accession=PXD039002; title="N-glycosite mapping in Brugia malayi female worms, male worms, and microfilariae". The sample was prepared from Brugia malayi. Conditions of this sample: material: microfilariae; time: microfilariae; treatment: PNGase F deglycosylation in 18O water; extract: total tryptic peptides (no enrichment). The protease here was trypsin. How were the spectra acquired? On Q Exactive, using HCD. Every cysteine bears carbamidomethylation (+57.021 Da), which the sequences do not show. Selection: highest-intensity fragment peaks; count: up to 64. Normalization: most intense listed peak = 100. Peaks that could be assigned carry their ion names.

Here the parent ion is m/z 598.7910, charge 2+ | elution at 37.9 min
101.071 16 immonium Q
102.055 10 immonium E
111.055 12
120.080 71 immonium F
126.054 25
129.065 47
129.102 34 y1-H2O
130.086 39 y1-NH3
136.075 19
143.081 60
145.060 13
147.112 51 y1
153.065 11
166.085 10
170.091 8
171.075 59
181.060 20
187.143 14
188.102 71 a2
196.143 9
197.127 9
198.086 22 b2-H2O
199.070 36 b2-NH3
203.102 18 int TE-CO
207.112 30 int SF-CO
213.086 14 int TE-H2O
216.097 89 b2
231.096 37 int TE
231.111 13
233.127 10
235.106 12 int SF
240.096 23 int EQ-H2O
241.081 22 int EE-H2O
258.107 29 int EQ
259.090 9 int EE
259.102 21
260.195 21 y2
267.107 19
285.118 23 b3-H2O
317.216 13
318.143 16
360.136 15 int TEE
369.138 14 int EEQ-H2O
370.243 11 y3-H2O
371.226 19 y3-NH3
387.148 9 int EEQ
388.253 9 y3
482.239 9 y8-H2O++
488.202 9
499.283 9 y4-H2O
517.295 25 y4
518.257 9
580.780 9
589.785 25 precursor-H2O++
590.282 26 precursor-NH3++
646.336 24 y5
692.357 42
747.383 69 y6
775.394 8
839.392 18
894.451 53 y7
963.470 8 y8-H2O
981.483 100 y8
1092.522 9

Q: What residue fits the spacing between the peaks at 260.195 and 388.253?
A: The difference is 128.058, which corresponds to glutamine (Q), residue mass 128.059.

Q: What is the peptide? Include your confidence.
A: NTSFTEEQIK (99%)